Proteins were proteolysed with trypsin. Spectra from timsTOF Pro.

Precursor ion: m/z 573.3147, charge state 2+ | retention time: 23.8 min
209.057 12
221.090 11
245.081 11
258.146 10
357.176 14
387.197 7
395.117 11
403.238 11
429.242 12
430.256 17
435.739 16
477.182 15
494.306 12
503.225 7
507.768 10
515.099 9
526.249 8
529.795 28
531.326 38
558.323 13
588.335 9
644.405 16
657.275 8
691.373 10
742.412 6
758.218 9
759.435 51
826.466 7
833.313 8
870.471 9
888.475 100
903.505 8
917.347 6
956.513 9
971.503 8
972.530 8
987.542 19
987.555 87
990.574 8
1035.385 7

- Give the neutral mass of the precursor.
  The neutral mass is 1144.615 Da, from (m/z − 1.00728) × 2.

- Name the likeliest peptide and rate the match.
  SAVEDLKVER
Probability: 99%

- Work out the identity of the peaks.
  888.48 -> y7+, 759.44 -> y6+, 531.33 -> y4+, 529.80 -> y9++, 987.54 -> y8+, 644.41 -> y5+, 435.74 -> y7-H2O++, 258.15 -> b3+, 870.47 -> y7-H2O+, 971.50 -> b9+, 742.41 -> y6-NH3+

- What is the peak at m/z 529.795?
  The signal at m/z 529.795 is annotated y9++: the last 9 residues (AVEDLKVER), charge 2+.

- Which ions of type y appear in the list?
  y4, y5, y6, y7, y8 and y9.